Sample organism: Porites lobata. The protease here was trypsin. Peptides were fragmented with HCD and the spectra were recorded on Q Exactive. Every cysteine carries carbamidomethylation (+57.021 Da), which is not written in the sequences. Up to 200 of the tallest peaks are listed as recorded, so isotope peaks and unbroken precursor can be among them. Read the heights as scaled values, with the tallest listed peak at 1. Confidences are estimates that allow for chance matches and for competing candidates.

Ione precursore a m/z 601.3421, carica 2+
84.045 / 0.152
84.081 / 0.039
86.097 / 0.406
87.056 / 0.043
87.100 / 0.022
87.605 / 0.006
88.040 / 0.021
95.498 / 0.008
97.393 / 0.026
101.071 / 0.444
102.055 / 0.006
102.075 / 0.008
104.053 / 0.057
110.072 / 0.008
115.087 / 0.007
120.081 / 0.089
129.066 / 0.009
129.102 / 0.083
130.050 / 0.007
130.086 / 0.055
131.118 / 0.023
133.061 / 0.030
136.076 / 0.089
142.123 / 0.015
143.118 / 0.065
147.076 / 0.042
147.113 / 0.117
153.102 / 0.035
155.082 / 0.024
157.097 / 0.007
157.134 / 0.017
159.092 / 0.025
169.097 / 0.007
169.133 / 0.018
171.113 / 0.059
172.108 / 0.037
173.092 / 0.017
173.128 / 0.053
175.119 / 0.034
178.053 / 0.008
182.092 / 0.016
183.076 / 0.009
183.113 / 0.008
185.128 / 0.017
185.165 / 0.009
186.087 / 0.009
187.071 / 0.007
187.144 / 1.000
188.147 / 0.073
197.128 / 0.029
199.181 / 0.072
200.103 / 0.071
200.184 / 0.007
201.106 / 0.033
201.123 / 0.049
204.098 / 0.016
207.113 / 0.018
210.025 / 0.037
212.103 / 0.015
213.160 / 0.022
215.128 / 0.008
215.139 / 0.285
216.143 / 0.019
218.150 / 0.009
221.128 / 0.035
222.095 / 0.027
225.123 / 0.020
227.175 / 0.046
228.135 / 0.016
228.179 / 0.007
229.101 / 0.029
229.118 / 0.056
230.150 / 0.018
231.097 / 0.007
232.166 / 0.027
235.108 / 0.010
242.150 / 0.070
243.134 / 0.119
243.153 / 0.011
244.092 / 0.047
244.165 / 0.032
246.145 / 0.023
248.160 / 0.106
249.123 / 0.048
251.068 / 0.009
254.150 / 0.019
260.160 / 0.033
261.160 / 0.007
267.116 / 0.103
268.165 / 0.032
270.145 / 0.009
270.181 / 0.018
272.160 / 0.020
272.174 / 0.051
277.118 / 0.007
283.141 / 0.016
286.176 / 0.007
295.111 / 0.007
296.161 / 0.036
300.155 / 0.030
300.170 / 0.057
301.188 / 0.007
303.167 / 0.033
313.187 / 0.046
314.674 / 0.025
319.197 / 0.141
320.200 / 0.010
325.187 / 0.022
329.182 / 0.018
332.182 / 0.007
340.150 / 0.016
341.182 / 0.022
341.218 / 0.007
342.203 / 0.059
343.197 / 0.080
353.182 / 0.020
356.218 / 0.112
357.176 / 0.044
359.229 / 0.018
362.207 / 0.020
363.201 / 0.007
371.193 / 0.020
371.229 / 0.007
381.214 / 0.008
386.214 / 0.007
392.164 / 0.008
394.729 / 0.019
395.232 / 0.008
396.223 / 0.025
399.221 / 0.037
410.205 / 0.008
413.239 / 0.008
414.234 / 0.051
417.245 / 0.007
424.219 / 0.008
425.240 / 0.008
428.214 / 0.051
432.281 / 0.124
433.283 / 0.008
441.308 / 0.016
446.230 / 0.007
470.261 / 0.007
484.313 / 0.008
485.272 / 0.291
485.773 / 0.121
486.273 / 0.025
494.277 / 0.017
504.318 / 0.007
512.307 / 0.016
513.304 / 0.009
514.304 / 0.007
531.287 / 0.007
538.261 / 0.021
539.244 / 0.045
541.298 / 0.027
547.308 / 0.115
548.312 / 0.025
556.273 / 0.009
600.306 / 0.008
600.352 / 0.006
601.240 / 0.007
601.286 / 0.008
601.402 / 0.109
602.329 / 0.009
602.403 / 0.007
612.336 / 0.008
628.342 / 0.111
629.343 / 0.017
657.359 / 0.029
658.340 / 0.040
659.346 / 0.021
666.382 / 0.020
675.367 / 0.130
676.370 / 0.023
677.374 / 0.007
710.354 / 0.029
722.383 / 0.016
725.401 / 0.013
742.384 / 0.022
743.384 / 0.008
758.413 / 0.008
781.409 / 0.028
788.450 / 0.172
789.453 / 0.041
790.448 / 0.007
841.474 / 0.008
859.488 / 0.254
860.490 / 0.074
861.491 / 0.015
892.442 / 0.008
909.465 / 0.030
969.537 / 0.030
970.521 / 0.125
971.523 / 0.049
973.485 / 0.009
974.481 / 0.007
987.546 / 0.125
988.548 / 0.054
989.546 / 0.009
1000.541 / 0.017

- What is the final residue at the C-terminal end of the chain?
  That is lysine (K).

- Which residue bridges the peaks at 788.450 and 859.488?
  They sit 71.038 apart, and that matches alanine (A) (residue mass 71.037).

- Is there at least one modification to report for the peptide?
  Modifications to report: none.

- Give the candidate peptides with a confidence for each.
  TLQALQDIATK, near certain, 99%

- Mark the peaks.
  84.045 [Imm-Q-NH3] | 84.081 [Imm-K-NH3] | 86.097 [Imm-L/I] | 87.100 [Imm-L/I isotope] | 88.040 [Imm-D] | 101.071 [Imm-Q] | 102.075 [Imm-Q isotope] | 129.102 [y1-H2O] | 130.086 [y1-NH3] | 147.113 [y1] | 155.082 [int. AT-H2O] | 157.134 [int. AL-CO] | 172.108 [int. QA-CO] | 173.092 [int. AT] | 185.128 [int. AL] | 187.144 [a2] | 188.147 [a2 isotope] | 197.128 [b2-H2O] | 200.103 [int. QA] | 201.123 [int. DI-CO] | 215.139 [b2] | 216.143 [b2 isotope] | 229.118 [int. DI] | 230.150 [y2-H2O] | 242.150 [int. LQ] | 243.153 [int. LQ isotope] | 244.092 [int. QD] | 248.160 [y2] | 268.165 [int. IAT-H2O] | 286.176 [int. IAT] | 300.155 [int. DIA] | 301.188 [y3-H2O] | 313.187 [int. LQA] | 319.197 [y3] | 320.200 [y3 isotope] | 325.187 [b3-H2O] | 329.182 [y6-H2O++] | 343.197 [b3] | 357.176 [int. LQD] | 386.214 [y7-NH3++] | 394.729 [y7++] | 395.232 [y7++ isotope] | 396.223 [b4-H2O] | 414.234 [b4] | 428.214 [int. ALQD] | 432.281 [y4] | 433.283 [y4 isotope] | 470.261 [int. LQDI] | 485.272 [y9-H2O++] | 485.773 [y9-H2O++ isotope] | 486.273 [y9-H2O++ 2nd isotope] | 494.277 [y9++] | 547.308 [y5] | 548.312 [y5 isotope] | 657.359 [y6-H2O] | 658.340 [y6-NH3] | 659.346 [y6-NH3 isotope] | 675.367 [y6] | 676.370 [y6 isotope] | 677.374 [y6 2nd isotope] | 788.450 [y7] | 789.453 [y7 isotope] | 841.474 [y8-H2O] | 859.488 [y8] | 860.490 [y8 isotope] | 861.491 [y8 2nd isotope] | 969.537 [y9-H2O] | 970.521 [y9-NH3] | 971.523 [y9-NH3 isotope] | 987.546 [y9] | 988.548 [y9 isotope] | 989.546 [y9 2nd isotope]